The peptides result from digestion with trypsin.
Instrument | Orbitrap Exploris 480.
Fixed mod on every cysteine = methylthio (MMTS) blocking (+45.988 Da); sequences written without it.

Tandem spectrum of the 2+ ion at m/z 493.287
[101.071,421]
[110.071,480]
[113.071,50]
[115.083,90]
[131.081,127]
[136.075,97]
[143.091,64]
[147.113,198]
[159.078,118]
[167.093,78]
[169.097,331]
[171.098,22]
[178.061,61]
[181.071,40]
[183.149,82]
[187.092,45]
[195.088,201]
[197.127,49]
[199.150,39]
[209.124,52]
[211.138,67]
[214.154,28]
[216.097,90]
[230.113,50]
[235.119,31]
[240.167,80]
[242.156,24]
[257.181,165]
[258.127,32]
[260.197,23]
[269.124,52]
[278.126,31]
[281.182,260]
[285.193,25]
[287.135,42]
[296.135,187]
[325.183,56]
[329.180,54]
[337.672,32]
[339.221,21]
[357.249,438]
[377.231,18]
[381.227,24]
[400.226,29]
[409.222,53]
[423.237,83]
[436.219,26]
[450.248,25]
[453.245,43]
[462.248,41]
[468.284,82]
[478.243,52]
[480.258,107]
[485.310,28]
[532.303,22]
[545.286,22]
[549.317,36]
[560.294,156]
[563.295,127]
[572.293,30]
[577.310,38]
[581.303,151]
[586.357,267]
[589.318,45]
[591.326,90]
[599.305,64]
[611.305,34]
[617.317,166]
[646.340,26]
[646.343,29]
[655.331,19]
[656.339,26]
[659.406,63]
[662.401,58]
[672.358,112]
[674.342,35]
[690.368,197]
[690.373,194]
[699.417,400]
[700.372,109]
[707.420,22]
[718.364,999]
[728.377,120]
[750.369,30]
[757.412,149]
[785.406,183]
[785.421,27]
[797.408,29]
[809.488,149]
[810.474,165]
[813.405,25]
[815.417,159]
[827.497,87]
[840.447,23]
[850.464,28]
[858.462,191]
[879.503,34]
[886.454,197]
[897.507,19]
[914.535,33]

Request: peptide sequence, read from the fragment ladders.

Neutral precursor mass: 984.559 Da, from m/z 493.287 at charge 2+.

Take water plus a proton (19.018) as the start and read the y series from the C-terminus:
y1 147.113: +128.095 = K
y2 260.197: +113.084 = L/I
y3 357.249: +97.052 = P
y4 485.310: +128.061 = Q
y5 586.357: +101.047 = T
y7 827.497: +241.140 = a gap consistent with L/I + Q
y8 914.535: +87.038 = S
Between the last y ion and the whole peptide (MH+): 71.03 = A

b series from the N-terminal end, starting value H+ (1.007):
b2 159.078: +158.071 = a gap consistent with A + S, or G + T
b3 287.135: +128.057 = Q
b4 400.226: +113.091 = L/I

The matching sequence is ASQLTQPIK, which has a calculated mass of 984.560 Da. Telling L from I takes more than these masses.

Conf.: 99%
Interpreted peaks: {"y1": 147.113, "y2": 260.197, "y3": 357.249, "y4": 485.310, "y5": 586.357, "y7": 827.497, "y8": 914.535, "b2": 159.078, "b3": 287.135, "b4": 400.226, "y4-17": 468.284, "y7-18": 809.488, "y7-17": 810.474, "y8-17": 897.507, "b3-18": 269.124, "b6-18": 611.305, "a2": 131.081, "Q immonium": 101.071}